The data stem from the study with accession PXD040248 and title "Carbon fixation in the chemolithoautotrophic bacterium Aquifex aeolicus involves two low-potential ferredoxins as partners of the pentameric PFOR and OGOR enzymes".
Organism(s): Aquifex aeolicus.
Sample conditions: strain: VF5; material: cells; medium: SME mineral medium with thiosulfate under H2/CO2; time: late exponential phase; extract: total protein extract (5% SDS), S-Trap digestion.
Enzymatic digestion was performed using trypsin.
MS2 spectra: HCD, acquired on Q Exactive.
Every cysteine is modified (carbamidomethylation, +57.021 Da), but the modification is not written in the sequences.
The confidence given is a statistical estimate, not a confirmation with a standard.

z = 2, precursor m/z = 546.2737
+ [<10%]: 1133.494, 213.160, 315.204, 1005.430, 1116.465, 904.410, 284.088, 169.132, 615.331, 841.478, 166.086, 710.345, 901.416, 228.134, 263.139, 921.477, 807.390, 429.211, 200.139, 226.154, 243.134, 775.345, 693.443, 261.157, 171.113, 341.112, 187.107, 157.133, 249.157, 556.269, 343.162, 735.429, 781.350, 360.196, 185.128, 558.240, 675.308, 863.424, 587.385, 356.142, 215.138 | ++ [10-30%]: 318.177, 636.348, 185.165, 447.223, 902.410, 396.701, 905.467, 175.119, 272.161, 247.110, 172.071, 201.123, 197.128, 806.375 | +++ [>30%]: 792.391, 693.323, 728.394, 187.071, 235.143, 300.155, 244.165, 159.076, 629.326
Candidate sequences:
#1 DAIVM(ox)VEGGGK | very strong
Modifications: oxidation on M5
Formula: C45H78N12O17S
Explained intensity: 61%
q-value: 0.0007
From protein: Polyribonucleotide nucleotidyltransferase (pnp, O66593)
Protein's organism: Aquifex aeolicus
Assigned peaks: 261.157 y3, 318.177 y4, 447.223 y5, 693.323 y7, 792.391 y8, 396.701 y8^2, 905.467 y9, 187.071 b2, 300.155 b3, 187.107 y2-NH3, 429.211 y5-H2O, 629.326 y7-CH4SO, 675.308 y7-H2O, 728.394 y8-CH4SO, 841.478 y9-CH4SO, 159.076 a2, 272.161 a3, 157.133 internal AI-CO, 172.071 internal GGG, 185.128 internal AI, 185.165 internal IV-CO, 213.160 internal IV, 247.110 internal VM(ox), 343.162 internal VEGG, 360.196 internal IVM(ox)